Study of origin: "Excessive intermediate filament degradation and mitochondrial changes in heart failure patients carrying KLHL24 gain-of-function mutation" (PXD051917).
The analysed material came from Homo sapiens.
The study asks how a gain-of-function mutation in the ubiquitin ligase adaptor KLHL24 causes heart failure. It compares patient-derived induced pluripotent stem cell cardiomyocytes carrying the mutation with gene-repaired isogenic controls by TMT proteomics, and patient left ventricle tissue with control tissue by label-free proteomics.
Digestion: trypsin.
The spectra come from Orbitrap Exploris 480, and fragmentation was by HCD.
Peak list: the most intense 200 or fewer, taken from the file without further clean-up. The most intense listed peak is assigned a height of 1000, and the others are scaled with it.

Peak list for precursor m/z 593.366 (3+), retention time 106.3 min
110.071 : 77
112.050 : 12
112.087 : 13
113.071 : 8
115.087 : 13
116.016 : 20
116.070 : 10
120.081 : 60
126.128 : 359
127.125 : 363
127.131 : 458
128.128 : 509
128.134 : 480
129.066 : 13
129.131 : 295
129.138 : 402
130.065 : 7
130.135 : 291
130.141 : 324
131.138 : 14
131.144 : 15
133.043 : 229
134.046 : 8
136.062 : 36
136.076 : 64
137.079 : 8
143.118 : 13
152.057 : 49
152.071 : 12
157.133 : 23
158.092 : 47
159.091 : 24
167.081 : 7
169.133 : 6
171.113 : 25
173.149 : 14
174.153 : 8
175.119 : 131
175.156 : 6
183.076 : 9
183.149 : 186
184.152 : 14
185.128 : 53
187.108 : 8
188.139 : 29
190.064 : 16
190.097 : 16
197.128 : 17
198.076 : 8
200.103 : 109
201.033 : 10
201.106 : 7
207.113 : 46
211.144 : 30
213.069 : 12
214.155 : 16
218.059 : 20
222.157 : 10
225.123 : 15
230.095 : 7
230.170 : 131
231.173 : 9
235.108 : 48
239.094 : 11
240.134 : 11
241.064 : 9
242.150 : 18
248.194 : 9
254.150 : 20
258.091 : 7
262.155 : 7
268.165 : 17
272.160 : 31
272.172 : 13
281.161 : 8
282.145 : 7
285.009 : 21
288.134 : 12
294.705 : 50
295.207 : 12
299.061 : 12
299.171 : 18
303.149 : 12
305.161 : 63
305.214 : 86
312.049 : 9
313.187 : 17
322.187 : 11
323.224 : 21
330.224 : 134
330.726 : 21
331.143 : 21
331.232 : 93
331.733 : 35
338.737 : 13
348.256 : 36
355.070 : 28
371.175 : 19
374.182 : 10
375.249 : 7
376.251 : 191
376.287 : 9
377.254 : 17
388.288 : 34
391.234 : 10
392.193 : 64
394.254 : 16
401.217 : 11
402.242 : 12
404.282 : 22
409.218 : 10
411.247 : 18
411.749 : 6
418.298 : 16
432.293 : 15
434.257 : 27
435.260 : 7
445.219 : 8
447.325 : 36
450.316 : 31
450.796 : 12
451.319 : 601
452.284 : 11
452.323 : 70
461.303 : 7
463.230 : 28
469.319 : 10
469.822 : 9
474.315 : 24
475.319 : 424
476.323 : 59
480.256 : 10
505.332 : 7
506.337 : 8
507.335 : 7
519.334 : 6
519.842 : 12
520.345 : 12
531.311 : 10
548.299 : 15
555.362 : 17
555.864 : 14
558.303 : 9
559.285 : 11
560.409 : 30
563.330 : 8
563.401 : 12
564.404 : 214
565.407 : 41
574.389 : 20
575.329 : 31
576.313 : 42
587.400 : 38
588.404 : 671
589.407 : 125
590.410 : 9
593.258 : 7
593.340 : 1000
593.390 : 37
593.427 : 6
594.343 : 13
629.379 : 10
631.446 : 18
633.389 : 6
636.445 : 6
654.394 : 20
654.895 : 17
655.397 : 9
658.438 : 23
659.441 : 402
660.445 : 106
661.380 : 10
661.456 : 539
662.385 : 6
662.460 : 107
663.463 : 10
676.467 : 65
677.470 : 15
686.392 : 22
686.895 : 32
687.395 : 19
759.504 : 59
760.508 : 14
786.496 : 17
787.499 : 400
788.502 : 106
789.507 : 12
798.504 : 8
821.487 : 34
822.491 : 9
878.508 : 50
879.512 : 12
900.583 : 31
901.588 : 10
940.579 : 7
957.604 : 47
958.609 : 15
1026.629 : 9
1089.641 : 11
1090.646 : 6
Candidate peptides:
1. [+304.2071]-AVLAQLGC[+57.0215]PIK[+304.2071] (prob. 99%)
PTMs: a TMTpro tag on the N-terminus, carbamidomethylation on C8 and a TMTpro tag on K11; Molecular formula: C68[13C]14H142N16[15N]4O20S; Matched intensity: 71%; Bonds covered: 10 of 10; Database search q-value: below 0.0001; Measured neutral mass: 1777.076 Da; Residues whose order the peaks leave open: none
Peak annotations: 451.319 -> y1, 564.404 -> y2, 661.456 -> y3, 331.232 -> y3²⁺, 821.487 -> y4, 411.247 -> y4²⁺, 878.508 -> y5, 435.260 -> y9³⁺, 376.251 -> b1, 475.319 -> b2, 588.404 -> b3, 659.441 -> b4, 787.499 -> b5, 900.583 -> b6, 957.604 -> b7, 940.579 -> b7-NH3, 348.256 -> a1, 447.325 -> a2, 560.409 -> a3, 631.446 -> a4, 759.504 -> a5, 143.118 -> internal LG-CO, 157.133 -> internal LA-CO, 171.113 -> internal LG, 183.149 -> internal PI-CO, 185.128 -> internal LA, 190.064 -> internal GC[+57.0215]-CO, 200.103 -> internal AQ, 211.144 -> internal PI, 214.155 -> internal QL-CO, 218.059 -> internal GC[+57.0215], 230.095 -> internal C[+57.0215]P-CO, 242.150 -> internal QL, 258.091 -> internal C[+57.0215]P, 299.171 -> internal QLG, 313.187 -> internal LAQ, 331.143 -> internal LGC[+57.0215], 371.175 -> internal C[+57.0215]PI, 133.043 -> imm. C(cam), 305.214 -> cleaved tag, 126.128 -> reporter ion, 127.125 -> reporter ion, 127.131 -> reporter ion, 128.128 -> reporter ion, 128.134 -> reporter ion, 129.131 -> reporter ion, 129.138 -> reporter ion, 130.135 -> reporter ion, 130.141 -> reporter ion, 131.138 -> reporter ion, 131.144 -> reporter ion, 134.046 -> imm. C(cam) 13C, 184.152 -> internal PI-CO 13C, 201.106 -> internal AQ 13C, 331.733 -> y3²⁺ 13C, 377.254 -> b1 13C, 411.749 -> y4²⁺ 13C, 452.323 -> y1 13C, 476.323 -> b2 13C, 565.407 -> y2 13C, 589.407 -> b3 13C, 590.410 -> b3 13C2, 660.445 -> b4 13C, 662.460 -> y3 13C, 663.463 -> y3 13C2, 760.508 -> a5 13C, 788.502 -> b5 13C, 789.507 -> b5 13C2, 822.491 -> y4 13C, 879.512 -> y5 13C, 901.588 -> b6 13C, 958.609 -> b7 13C